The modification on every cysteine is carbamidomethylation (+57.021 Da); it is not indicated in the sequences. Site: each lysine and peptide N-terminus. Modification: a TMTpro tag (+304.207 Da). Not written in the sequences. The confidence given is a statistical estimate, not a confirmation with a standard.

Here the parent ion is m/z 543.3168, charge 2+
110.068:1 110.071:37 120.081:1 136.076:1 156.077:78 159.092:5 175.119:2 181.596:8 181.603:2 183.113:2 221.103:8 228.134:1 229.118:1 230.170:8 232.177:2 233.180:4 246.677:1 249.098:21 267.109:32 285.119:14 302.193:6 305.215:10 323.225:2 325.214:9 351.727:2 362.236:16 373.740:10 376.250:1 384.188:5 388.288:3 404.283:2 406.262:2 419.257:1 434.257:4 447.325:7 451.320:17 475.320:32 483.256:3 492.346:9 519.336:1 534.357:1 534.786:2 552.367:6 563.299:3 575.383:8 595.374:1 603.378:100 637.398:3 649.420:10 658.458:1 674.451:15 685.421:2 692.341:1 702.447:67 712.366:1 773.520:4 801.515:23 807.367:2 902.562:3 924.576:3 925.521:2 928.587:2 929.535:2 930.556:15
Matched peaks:
mz,ion
110.071,imm H
156.077,y1
228.134,internal QV
229.118,internal VE
267.109,y2-H2O
285.119,y2
305.215,whole tag
362.236,b1
384.188,y3
447.325,a2
475.320,b2
483.256,y4
575.383,a3
603.378,b3
674.451,a4
685.421,b4-NH3
702.447,b4
773.520,a5
801.515,b5
902.562,a6
930.556,b6
Sequence: GLQVVEH 99%
Theoretical neutral mass: 1084.6201 Da; Error: -1.0 ppm; Intensity explained: 72%; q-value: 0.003; Specificity: one end was not made by the enzyme

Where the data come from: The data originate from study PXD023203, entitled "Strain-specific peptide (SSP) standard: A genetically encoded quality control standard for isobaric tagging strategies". Sample species: Mus musculus. Experimental condition: material: liver; mixed channels: liver from 8 mouse strains (129S1/SvImJ, A/J, C57BL/6J, CAST/EiJ, NOD/ShiLtJ, NZO/HlLtJ, PWK/PhJ, WSB/EiJ). Cleavage enzyme: trypsin. Instrument: Orbitrap Eclipse, HCD.